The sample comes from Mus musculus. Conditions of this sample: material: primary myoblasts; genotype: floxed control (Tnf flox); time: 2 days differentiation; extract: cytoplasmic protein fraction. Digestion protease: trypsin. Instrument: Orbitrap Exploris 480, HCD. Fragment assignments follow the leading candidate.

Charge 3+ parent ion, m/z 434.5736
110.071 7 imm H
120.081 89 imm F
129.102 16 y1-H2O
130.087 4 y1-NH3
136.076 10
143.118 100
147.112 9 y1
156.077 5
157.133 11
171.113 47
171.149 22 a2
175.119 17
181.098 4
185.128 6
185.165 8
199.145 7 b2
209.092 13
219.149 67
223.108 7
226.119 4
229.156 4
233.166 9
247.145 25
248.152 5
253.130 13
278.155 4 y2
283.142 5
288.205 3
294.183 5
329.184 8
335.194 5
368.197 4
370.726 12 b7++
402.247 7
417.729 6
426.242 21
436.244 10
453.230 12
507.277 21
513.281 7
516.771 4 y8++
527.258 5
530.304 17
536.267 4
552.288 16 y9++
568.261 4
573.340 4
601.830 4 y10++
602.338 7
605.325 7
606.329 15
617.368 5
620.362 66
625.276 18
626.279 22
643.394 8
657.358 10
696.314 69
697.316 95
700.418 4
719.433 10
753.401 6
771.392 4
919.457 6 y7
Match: VVALDKNFHMK
Assignment confidence: 0.99
Modifications: none
Elemental formula: C59H96N16O15S
Calculated monoisotopic mass: 1300.6962 Da
Error: +2.1 ppm
Bond coverage: 7 of 10
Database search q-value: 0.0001
Taxon: Mus musculus
Neutral mass: 1300.699 Da
Order not shown by the fragments: D5-N7, F8-H9
Likely also present: FVIATSTK (2+), giving b2 247.145, y3 335.194, y4 436.244, y5 507.277, y6 620.362, y7 719.433